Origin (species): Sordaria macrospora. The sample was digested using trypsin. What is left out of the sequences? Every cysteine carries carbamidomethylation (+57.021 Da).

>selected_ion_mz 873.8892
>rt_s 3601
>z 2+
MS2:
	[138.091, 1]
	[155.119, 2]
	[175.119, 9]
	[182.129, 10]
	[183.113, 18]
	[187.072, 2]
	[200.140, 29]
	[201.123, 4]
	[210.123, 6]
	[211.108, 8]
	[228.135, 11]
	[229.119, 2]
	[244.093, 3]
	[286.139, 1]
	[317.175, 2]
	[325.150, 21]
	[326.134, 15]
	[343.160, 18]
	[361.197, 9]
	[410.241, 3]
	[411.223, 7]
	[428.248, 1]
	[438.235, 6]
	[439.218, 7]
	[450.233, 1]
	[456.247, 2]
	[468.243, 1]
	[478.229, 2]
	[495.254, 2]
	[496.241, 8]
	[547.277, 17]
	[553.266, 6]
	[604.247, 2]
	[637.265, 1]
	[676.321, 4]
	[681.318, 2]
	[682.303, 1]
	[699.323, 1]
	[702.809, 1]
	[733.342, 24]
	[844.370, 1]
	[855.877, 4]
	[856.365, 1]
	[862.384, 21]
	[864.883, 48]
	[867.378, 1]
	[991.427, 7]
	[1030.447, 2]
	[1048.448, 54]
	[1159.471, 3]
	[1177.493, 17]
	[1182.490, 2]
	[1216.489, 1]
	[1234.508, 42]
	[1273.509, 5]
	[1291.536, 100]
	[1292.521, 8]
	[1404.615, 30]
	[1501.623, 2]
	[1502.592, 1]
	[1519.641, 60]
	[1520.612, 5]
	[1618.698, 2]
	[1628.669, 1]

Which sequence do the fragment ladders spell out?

From precursor m/z 873.8892 and charge 2+, the neutral mass comes to 1745.764 Da.

y ladder, read from the C-terminal end, beginning with water plus a proton (19.018):
y1 175.119: +156.101 = R
y2 361.197: +186.078 = W
y3 547.277: +186.080 = W
y4 676.321: +129.044 = E
y5 733.342: +57.021 = G
y6 862.384: +129.042 = E
y7 991.427: +129.043 = E
y8 1048.448: +57.021 = G
y9 1177.493: +129.045 = E
y10 1234.508: +57.015 = G
y11 1291.536: +57.028 = G
y12 1404.615: +113.079 = L/I
y13 1519.641: +115.026 = D
y14 1618.698: +99.057 = V
Delta mass, final y ion to intact peptide (MH+): 128.07 = Q

From a start of one proton (1.007), the b ions read from the N-terminal end:
b2 228.135: +227.128 = a mass that would fit A + R, or L/I + N, or Q + V
b3 343.160: +115.025 = D
b4 456.247: +113.087 = L/I
b 699.323: +243.076 = a mass that would fit D + Q, or E + N

QVDLGGEGEEGEWWR, calculated mass 1745.765 Da, is the peptide that was matched. The ladders do not distinguish L from I.

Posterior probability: 0.99
Peak assignments:
  175.12 y1+
  187.07 internal GE
  200.14 a2+
  201.12 internal DL-CO
  210.12 b2-H2O+
  211.11 b2-NH3+
  228.14 b2+
  229.12 internal DL
  244.09 internal GGE
  286.14 internal DLG
  325.15 b3-H2O+
  326.13 b3-NH3+
  343.16 b3+
  361.20 y2+
  428.25 a4+
  438.24 b4-H2O+
  439.22 b4-NH3+
  456.25 b4+
  495.25 b5-H2O+
  496.24 b5-NH3+
  547.28 y3+
  553.27 b6-NH3+
  637.27 y11-H2O++
  676.32 y4+
  681.32 b7-H2O+
  682.30 b7-NH3+
  699.32 b7+
  702.81 y12++
  733.34 y5+
  844.37 y6-H2O+
  862.38 y6+
  864.88 precursor-H2O++
  867.38 b9-H2O+
  991.43 y7+
  1030.45 y8-H2O+
  1048.45 y8+
  1159.47 y9-H2O+
  1177.49 y9+
  1182.49 b12-H2O+
  1216.49 y10-H2O+
  1234.51 y10+
  1273.51 y11-H2O+
  1291.54 y11+
  1404.62 y12+
  1501.62 y13-H2O+
  1519.64 y13+
  1618.70 y14+